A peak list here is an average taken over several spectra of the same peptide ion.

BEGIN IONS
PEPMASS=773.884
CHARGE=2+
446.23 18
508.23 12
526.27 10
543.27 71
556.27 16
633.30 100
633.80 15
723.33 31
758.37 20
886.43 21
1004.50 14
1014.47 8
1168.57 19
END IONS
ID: Q(-17.03)AVPGPQQSQPPSSR
Reliability: 0.99
Modified residues: cyclisation to pyroglutamate on Q1
Bond coverage: 8 of 14
Taxon: Rattus norvegicus
Order not shown by the fragments: Q1-V3, S9-Q10, P12-R15
Fragment assignments:
y4 446.23
y9 2+ 508.23
y5-NH3 526.27
y5 543.27
y10 2+ 556.27
y12 2+ 633.30
y7 758.37
y8 886.43
b10 1004.50
y9 1014.47
y11 1168.57

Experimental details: The origin of the sample is Rattus norvegicus. The fragments were produced by CID. Fragment m/z values are accurate only to about 0.5.